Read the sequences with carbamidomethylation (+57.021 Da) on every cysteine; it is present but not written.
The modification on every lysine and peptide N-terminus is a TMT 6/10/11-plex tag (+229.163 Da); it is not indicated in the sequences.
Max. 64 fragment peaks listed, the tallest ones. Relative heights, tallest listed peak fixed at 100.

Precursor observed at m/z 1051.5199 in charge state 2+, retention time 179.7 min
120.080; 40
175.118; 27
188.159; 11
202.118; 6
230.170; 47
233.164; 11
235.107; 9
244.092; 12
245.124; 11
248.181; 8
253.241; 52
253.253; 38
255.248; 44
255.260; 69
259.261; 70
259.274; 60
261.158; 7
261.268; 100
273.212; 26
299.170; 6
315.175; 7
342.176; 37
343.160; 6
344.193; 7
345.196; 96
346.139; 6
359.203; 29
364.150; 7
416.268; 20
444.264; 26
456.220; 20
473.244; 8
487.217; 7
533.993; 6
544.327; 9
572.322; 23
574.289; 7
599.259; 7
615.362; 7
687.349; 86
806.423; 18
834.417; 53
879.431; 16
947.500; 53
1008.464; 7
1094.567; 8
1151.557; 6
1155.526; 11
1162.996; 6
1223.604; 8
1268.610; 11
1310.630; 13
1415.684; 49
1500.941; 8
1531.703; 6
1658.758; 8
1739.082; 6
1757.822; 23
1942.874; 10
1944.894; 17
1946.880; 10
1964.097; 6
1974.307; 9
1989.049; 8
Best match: DVQDFLFESFATNPSR
How sure: near certain
Mods: only the fixed ones | Elemental formula: C92[13C]4H141N22[15N]O30 | Monoisotopic mass: 2101.0319 Da | Matched intensity: 57% | Backbone bonds with an ion: 13 of 15 | Neutral mass: 2101.025 Da | Stretches of unproven order: F10-A11, P14-S15
Annotation: 120.080 = immonium F | 175.118 = y1 | 230.170 = whole tag | 233.164 = FL-CO internal | 235.107 = SF internal | 244.092 = QD internal | 245.124 = y2-NH3 | 261.158 = FL internal | 342.176 = y3-NH3 | 343.160 = VQD internal | 345.196 = b1 | 346.139 = FES-H2O internal | 359.203 = y3 | 364.150 = FES internal | 416.268 = a2 | 444.264 = b2 | 456.220 = y4-NH3 | 473.244 = y4 | 544.327 = a3 | 572.322 = b3 | 574.289 = y5 | 687.349 = b4 | 806.423 = a5 | 834.417 = b5 | 879.431 = y8 | 947.500 = b6 | 1008.464 = y9 | 1094.567 = b7 | 1155.526 = y10 | 1223.604 = b8 | 1268.610 = y11 | 1310.630 = b9 | 1415.684 = y12 | 1658.758 = y14 | 1757.822 = y15

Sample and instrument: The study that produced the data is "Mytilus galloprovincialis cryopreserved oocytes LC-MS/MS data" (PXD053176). The sample originates from Mytilus galloprovincialis. Conditions of this sample: material: oocytes; multiplexed conditions: seawater control, DMSO 1.5 M, ethylene glycol 1.5 M, each cryoprotectant with flash freezing or monitored slow freezing; fraction: 5. Protease for the digest: trypsin. The experiment used LTQ Orbitrap Elite as its mass spectrometer.